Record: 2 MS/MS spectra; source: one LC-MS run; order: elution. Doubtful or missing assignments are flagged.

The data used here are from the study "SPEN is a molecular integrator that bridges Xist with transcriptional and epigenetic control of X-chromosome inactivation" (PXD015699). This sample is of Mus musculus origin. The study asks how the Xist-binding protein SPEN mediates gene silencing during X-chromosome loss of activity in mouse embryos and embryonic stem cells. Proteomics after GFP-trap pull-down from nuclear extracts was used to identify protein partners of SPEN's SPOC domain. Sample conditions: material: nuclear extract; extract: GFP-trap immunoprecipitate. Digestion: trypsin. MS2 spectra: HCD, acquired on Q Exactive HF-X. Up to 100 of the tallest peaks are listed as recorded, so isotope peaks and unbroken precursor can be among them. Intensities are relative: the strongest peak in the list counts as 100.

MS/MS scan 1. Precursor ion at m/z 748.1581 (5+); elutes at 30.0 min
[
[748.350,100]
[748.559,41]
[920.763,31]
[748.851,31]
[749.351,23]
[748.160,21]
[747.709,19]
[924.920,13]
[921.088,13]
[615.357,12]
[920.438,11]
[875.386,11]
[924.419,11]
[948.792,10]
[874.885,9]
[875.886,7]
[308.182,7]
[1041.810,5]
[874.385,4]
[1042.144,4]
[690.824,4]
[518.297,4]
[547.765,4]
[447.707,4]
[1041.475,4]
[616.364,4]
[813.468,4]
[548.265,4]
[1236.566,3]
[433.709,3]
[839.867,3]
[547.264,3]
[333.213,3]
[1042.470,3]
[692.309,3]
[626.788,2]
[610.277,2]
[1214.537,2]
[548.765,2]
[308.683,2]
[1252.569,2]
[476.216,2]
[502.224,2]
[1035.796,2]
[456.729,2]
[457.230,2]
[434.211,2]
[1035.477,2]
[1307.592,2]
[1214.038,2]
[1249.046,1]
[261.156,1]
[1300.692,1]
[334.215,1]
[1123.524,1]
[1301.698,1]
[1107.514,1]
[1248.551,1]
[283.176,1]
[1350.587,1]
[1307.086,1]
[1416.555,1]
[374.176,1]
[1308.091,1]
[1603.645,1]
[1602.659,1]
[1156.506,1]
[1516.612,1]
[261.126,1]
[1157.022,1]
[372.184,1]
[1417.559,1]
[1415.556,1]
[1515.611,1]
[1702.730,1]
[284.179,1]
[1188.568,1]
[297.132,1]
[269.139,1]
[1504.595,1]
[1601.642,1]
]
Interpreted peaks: nothing assigned
Best hit: none found
Seems to contain ions of: LMEEIM(+15.99)SEKENK, charge 2, m/z 748.85; its peaks: y2 261.156, b3 374.176, y4 518.297, y9 1123.524, y10 1252.569, b11 1350.587

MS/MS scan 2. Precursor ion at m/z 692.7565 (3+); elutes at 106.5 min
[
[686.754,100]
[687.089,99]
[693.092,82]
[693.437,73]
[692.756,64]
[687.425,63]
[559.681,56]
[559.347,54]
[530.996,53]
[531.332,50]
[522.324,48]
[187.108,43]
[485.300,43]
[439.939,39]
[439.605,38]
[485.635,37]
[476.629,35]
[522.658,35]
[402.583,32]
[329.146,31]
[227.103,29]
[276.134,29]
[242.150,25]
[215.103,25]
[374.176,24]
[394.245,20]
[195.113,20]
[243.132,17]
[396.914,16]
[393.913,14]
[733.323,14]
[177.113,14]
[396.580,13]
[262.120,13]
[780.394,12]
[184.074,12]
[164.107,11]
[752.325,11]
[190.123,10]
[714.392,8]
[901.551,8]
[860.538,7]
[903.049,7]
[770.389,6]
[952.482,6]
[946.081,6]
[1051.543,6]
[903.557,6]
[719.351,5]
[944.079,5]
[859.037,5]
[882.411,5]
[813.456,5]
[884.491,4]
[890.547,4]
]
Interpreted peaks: nothing assigned
Best hit: not identified